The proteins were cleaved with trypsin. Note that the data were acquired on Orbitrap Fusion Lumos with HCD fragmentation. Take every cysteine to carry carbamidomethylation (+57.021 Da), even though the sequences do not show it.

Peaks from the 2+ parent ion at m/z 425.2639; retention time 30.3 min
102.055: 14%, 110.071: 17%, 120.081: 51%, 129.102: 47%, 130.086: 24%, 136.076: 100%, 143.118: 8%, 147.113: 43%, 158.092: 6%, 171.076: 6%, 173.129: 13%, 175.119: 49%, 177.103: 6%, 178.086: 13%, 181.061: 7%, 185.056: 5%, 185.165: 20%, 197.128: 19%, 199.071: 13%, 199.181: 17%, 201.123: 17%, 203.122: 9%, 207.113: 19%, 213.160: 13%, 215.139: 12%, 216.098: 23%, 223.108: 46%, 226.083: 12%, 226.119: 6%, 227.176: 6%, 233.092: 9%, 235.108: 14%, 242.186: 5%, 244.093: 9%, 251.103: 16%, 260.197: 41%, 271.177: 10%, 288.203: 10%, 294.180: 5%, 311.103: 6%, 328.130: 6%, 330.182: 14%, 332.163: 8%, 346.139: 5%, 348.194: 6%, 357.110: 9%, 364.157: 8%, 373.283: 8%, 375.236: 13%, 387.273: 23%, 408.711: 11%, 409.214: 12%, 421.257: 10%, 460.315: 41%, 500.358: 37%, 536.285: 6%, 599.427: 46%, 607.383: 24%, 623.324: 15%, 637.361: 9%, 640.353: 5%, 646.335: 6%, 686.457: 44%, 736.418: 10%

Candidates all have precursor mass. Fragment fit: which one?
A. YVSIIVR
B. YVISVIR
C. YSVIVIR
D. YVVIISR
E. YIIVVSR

Option C. Series b and y, matched ions: 4 for A, 4 for B, 7 for C, 3 for D and 2 for E.

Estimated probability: 90%
Runners-up: YSVLVIR (10%)
Identified fragments (best match):
y1	175.119
y2	288.203
y3	387.273
y4	500.358
y5	599.427
y6	686.457
b2	251.103
y1-NH3	158.092
y2-NH3	271.177
b2-H2O	233.092
b3-H2O	332.163
a2	223.108
imm Y	136.076